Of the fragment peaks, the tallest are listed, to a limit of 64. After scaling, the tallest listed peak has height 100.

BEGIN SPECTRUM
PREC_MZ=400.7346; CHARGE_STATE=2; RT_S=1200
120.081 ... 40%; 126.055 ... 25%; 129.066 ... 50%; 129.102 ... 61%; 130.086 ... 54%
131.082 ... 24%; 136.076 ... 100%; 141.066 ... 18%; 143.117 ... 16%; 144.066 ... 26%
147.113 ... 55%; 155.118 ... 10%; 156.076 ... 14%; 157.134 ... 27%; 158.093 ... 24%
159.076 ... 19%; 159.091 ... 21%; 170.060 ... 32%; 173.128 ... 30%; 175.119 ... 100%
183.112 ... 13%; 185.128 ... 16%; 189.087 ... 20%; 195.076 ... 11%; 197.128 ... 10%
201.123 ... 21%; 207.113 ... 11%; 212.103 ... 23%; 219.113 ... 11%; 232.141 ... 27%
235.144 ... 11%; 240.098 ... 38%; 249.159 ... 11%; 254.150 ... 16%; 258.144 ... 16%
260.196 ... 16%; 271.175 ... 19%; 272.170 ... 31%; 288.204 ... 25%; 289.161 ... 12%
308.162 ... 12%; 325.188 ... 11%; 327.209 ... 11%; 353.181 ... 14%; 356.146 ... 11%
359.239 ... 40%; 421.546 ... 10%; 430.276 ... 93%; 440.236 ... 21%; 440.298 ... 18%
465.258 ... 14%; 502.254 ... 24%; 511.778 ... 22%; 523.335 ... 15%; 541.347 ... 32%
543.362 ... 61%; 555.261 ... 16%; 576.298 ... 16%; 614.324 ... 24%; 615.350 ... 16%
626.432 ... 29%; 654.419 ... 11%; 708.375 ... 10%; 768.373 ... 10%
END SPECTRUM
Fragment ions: y1 (175.119); y4 (430.276); y5 (543.362); y3 (359.239); b2-H2O (240.098); y2 (288.204); y1-NH3 (158.093); y2-NH3 (271.175); b3-H2O (353.181)
Leading candidate: EQLAALR
ID confidence: 90%
Monoisotopic mass: 799.4552 Da
Error: -0.7 ppm
Intensity explained: 25%
Cleavages seen: 5 of 6
Observed mass: 799.455 Da

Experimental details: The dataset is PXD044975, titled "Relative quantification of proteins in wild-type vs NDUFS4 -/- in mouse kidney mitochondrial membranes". Source organism: Mus musculus. Sample details: material: kidney mitochondrial membranes; genotype: wild type; health: healthy; time: age 4-5 weeks. enzyme=trypsin. Fragment spectra were generated by HCD and measured on Q Exactive HF.